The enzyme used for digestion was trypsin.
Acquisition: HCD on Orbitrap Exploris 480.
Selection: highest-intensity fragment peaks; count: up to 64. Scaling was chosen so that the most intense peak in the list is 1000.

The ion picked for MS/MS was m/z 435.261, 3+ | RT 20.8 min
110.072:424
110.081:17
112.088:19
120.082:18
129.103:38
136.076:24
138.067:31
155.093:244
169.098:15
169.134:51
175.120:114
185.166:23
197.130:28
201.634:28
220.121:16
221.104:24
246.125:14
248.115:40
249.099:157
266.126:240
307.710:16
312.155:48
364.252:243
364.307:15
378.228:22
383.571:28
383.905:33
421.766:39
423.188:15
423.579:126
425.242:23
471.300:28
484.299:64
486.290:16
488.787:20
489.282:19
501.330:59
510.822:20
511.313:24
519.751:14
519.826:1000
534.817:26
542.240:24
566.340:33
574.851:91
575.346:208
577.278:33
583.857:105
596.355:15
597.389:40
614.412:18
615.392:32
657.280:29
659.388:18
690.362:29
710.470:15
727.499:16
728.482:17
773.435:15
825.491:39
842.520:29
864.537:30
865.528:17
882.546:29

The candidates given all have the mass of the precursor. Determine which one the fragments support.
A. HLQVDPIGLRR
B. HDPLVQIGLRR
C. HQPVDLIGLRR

Best fit: C

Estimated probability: 99%
What each peak is: 175.120 y1; 501.330 y4; 614.412 y5; 307.710 y5^2+; 727.499 y6; 364.252 y6^2+; 842.520 y7; 421.766 y7^2+; 471.300 y8^2+; 519.826 y9^2+; 583.857 y10^2+; 266.126 b2; 577.278 b5; 690.362 b6; 484.299 y4-NH3; 597.389 y5-NH3; 710.470 y6-NH3; 825.491 y7-NH3; 510.822 y9-H2O^2+; 511.313 y9-NH3^2+; 574.851 y10-H2O^2+; 575.346 y10-NH3^2+; 248.115 b2-H2O; 249.099 b2-NH3; 169.134 int(PV-CO); 197.130 int(PV); 312.155 int(PVD); 425.242 int(PVDL); 110.072 imm(H); 112.088 imm(R-NH3)